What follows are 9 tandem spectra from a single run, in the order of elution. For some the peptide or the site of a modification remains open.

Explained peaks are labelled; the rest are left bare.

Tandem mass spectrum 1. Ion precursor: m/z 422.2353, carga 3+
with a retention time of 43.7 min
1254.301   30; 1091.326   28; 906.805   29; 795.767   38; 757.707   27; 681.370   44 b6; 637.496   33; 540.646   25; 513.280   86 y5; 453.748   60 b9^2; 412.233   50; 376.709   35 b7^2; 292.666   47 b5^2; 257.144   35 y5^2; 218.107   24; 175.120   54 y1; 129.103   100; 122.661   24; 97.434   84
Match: RRPSSPAPGPSR
P(correct): 90%
Intensity explained: 42%
Species: Mus musculus
Precursor neutral mass: 1263.684 Da

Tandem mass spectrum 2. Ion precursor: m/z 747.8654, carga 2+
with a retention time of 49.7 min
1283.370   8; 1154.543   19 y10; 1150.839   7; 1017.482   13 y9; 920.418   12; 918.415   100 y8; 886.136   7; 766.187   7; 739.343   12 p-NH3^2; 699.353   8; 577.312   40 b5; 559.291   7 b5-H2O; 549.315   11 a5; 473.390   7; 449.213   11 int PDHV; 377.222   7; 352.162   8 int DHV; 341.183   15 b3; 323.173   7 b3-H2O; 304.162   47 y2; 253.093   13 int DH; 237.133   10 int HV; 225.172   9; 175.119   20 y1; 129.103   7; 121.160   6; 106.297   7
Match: KPDHVPVSSEDER
P(correct): 90%
Intensity explained: 78%
Species: Mus musculus
Precursor neutral mass: 1493.716 Da

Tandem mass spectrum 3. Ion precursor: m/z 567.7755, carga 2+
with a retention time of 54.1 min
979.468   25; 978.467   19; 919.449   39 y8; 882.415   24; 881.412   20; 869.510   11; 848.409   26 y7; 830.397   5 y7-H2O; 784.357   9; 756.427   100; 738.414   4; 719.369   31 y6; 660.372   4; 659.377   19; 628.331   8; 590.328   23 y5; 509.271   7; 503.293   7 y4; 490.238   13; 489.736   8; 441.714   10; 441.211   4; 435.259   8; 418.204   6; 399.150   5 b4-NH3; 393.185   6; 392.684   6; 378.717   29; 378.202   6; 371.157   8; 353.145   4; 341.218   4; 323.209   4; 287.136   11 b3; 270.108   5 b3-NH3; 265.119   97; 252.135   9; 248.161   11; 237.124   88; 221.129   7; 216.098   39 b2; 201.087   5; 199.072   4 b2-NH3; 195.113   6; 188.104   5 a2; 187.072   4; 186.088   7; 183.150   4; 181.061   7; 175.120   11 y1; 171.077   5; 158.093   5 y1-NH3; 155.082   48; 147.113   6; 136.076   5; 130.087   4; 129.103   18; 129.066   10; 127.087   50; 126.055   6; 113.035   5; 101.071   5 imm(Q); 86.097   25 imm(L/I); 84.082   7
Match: TNAEESSLQR
P(correct): 99%
Intensity explained: 24%
Species: Mus musculus
Precursor neutral mass: 1133.536 Da
Probable co-eluting peptide: TYIPPKGETK, 2+, precursor 567.32. Ions: y1 147.113, y2 248.161, b2 265.119, b3 378.202, y6 659.377, y7 756.427, y8 869.510

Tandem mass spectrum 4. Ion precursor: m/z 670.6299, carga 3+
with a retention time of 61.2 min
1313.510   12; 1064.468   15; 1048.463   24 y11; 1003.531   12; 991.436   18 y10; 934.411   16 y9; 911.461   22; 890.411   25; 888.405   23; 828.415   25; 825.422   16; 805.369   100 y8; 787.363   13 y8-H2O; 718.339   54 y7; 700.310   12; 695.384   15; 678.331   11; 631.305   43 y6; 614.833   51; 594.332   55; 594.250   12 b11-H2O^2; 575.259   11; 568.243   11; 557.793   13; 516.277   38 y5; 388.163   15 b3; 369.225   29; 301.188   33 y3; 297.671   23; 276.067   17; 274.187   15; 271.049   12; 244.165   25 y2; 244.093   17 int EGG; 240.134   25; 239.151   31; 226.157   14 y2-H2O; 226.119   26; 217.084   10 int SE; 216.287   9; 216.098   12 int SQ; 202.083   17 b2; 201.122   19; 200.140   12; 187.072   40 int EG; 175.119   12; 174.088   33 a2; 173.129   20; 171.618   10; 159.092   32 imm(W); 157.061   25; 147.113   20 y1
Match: NSWKSETEGGESSDSQGPK
P(correct): 99%
Intensity explained: 49%
Species: Mus musculus
Precursor neutral mass: 2008.868 Da

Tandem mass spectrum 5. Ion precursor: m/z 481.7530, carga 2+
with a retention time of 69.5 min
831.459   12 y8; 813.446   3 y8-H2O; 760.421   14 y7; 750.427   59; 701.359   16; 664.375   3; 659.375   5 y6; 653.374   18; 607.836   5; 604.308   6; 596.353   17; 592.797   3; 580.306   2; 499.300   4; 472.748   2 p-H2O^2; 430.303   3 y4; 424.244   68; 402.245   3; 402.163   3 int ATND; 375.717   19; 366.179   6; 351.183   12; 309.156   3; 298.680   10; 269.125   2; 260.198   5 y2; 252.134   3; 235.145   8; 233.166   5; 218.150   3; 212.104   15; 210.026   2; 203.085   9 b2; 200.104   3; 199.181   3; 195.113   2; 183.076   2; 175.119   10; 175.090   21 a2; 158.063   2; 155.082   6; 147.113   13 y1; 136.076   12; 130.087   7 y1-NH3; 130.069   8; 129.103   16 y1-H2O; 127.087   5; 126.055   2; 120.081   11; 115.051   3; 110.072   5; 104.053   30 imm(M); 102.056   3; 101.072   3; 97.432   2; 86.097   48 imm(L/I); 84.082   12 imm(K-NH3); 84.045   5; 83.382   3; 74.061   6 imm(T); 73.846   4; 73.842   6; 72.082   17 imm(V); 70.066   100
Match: MATNDAVLK
P(correct): 99%
Intensity explained: 32%
Species: Mus musculus
Precursor neutral mass: 961.491 Da

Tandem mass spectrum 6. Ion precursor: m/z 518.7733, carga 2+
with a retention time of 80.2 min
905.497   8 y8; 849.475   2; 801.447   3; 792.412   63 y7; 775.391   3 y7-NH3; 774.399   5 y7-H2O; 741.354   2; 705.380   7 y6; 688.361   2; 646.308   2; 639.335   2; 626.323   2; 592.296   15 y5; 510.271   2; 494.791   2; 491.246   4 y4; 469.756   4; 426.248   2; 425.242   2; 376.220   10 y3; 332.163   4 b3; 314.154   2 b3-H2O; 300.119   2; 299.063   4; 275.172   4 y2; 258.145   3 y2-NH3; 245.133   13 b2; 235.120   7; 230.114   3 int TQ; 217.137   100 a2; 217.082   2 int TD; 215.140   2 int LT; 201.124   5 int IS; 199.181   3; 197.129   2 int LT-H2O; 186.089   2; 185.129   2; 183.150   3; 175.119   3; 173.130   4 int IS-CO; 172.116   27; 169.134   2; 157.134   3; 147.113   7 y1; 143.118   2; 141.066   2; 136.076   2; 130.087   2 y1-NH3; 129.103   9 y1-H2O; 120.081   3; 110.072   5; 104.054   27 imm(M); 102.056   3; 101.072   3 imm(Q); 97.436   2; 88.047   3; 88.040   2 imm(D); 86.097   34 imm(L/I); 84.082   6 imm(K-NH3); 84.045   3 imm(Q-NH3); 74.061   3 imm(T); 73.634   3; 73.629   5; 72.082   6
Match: MISLTDTQK
P(correct): 99%
Intensity explained: 75%
Species: Mus musculus
Precursor neutral mass: 1035.532 Da

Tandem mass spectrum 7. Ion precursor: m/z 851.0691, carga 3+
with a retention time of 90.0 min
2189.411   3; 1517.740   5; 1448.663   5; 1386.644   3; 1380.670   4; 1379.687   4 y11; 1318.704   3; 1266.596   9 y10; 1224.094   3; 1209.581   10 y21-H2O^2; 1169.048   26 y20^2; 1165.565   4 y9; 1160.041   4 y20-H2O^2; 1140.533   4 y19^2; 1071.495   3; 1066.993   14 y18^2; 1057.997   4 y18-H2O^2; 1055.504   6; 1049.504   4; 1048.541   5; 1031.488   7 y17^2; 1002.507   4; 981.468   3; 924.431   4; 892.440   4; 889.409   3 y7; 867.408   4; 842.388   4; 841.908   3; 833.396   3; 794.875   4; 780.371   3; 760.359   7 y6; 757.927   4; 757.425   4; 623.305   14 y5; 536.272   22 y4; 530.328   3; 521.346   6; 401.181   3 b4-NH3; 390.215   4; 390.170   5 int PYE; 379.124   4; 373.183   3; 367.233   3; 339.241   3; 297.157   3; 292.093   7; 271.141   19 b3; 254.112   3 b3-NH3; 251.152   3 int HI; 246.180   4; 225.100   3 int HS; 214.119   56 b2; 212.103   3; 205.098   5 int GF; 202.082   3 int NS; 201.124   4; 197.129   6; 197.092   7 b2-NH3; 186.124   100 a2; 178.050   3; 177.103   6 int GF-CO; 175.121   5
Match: NVGFATNNSEHITYLEHSPYEK picked at isotope +1
P(correct): 90%
Intensity explained: 70%
Precursor neutral mass: 2550.185 Da (M+1 peak)

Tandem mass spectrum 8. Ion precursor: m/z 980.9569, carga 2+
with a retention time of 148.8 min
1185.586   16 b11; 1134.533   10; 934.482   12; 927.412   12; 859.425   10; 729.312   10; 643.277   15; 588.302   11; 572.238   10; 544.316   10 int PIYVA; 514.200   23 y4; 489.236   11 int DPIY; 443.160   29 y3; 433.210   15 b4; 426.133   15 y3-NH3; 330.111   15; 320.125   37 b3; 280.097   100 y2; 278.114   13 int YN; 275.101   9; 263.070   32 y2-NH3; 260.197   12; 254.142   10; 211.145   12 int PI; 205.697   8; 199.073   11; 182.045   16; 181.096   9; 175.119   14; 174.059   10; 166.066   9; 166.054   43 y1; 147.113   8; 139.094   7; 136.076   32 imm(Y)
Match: DGFLADQLDPIYVAYNM[+15.9949]
P(correct): 90%
Intensity explained: 63%
Precursor neutral mass: 1959.899 Da

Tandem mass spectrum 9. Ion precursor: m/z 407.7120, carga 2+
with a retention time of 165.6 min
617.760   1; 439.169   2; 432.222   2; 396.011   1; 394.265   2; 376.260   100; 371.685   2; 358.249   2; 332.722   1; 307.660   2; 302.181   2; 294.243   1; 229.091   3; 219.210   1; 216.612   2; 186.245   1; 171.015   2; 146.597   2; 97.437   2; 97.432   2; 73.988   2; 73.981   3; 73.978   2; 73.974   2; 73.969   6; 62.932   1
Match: not identified
Precursor neutral mass: 813.409 Da

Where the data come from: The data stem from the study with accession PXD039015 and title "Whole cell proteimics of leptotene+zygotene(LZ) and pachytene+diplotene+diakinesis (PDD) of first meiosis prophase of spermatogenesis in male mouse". The sample under study is from Mus musculus. The protease used was trypsin. Setup: Q Exactive Plus, HCD.